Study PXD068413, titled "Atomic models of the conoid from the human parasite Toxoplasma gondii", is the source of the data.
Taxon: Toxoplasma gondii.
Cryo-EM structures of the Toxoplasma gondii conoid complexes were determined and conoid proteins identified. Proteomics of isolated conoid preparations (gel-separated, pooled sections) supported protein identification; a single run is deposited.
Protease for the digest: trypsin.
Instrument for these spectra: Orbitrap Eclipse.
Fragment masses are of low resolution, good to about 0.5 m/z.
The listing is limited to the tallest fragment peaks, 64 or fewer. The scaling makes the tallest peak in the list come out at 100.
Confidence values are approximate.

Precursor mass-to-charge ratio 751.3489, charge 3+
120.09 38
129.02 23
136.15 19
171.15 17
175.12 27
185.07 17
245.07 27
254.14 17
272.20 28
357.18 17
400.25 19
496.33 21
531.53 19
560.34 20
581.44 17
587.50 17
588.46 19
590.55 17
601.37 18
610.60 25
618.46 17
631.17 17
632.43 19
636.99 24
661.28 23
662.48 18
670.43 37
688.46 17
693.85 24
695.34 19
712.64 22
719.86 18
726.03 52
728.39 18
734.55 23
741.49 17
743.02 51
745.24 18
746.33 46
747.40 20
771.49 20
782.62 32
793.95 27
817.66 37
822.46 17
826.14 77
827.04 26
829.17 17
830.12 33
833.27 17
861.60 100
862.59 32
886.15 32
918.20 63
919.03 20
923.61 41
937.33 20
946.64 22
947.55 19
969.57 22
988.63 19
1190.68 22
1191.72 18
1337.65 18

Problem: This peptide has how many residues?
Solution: Residues: 22.

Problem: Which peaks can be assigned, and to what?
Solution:
y1	175.12
y5	560.34
y13 2+	726.03
y7-H2O	728.39
y7	746.33
y7 isotope	747.40
y14 2+ or b16 2+	782.62
y8	817.66
y15 2+	826.14
y16 2+	861.60
y17 2+	918.20
y9	946.64
y11	1190.68
y11 isotope	1191.72
y12	1337.65

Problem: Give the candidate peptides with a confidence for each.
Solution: {"GGDSTLASLLM(ox)EDEAGEAGEKR": "very strong, 99%"}